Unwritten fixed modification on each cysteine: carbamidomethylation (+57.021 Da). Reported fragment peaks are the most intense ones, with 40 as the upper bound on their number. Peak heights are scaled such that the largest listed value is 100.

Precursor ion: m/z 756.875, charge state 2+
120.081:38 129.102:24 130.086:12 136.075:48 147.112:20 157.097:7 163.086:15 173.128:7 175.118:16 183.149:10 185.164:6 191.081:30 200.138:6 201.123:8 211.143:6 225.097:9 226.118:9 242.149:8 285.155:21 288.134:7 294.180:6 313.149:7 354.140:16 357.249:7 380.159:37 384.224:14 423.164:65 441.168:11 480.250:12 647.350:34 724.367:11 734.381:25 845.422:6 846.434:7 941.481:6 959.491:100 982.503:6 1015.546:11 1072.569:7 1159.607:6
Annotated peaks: 120.081: imm F; 129.102: y1-H2O+; 130.086: y1-NH3+; 136.075: imm Y; 147.112: y1+; 163.086: a1+; 173.128: SL-CO internal; 183.149: LP-CO internal; 191.081: b1+; 201.123: SL internal; 211.143: LP internal; 226.118: PQ internal; 294.180: y2+; 313.149: PQS internal; 354.140: b2+; 423.164: b3-H2O+; 480.250: y8++; 647.350: y5+; 734.381: y6+; 941.481: y8-H2O+; 959.491: y8+; 1072.569: y9+; 1159.607: y10+
Putative peptide: [+43.0058]-FYSLPQSPQQFK (secure)
Molecular formula: C71H101N17O20
Theoretical neutral mass: 1511.7409 Da
Share of listed intensity explained: 73%
Bonds covered: 8 of 11
Protein's organism: Homo sapiens
Precursor neutral mass: 1511.735 Da
Order taken from the database: P5-Q6, P8-Q10

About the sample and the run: This sample is of Homo sapiens origin. Recorded for this sample: run type: fraction series; strain: HEK293; material: cells; dose: 1 mg peptide; fraction: 04. The protease used was trypsin. These are HCD spectra.